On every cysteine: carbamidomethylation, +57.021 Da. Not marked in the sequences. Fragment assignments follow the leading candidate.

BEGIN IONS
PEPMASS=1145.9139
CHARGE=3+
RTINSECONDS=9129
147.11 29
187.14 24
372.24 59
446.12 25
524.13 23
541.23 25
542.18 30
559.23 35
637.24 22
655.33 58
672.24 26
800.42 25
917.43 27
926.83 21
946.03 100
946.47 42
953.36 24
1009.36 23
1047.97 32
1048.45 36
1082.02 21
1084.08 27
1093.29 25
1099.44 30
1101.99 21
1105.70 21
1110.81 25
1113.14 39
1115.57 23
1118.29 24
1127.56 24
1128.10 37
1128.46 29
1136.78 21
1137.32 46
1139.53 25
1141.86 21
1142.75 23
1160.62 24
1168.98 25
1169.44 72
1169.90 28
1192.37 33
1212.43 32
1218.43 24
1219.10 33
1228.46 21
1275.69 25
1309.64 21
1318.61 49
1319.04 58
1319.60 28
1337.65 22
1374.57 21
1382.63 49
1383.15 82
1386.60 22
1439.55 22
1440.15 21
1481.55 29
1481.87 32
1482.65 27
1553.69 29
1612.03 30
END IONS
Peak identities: 147.11 y1; 372.24 y3; 655.33 y6; 1192.37 y10; 1481.87 y13; 926.83 y17^2+; 1048.45 y19^2+; 1169.44 y21^2+; 1219.10 y22^2+; 1319.04 y24^2+; 1383.15 y25^2+; 1553.69 y28^2+; 559.23 b5; 672.24 b6; 800.42 b7; 1099.44 b10; 1212.43 b11; 1440.15 b26^2+; 1309.64 y24-H2O^2+; 542.18 b5-NH3; 187.14 a2; 541.23 b5-H2O or y5-NH3
Leading candidate: ITDNDIQSLVLEIEGTNVSTTYITCPADPKK (confidence 90%)
PTMs: only the fixed ones | Formula: C148H243N37O54S | Calculated monoisotopic mass: 3434.7127 Da | Precursor mass error: +2.1 ppm | Matched intensity: 40% | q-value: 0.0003 | From protein: Cilia- and flagella-associated protein 20 (Cfap20, Q8BTU1) | Position in protein: 37-67 | Measured neutral mass: 3434.720 Da | Residues whose order the peaks leave open: I1-D3, N4-D5, S8-L9, I13-E14, G15-V18, S19-T21, Y22-C25, A27-D28, P29-K30

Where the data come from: Species: Mus musculus. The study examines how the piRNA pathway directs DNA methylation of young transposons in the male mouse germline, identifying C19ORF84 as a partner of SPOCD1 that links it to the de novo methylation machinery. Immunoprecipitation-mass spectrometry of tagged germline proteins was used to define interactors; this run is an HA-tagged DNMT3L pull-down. The digestion used trypsin. Spectra from Orbitrap Fusion Lumos, fragmentation method HCD. The fragment scans are low resolution (about ±0.5 m/z).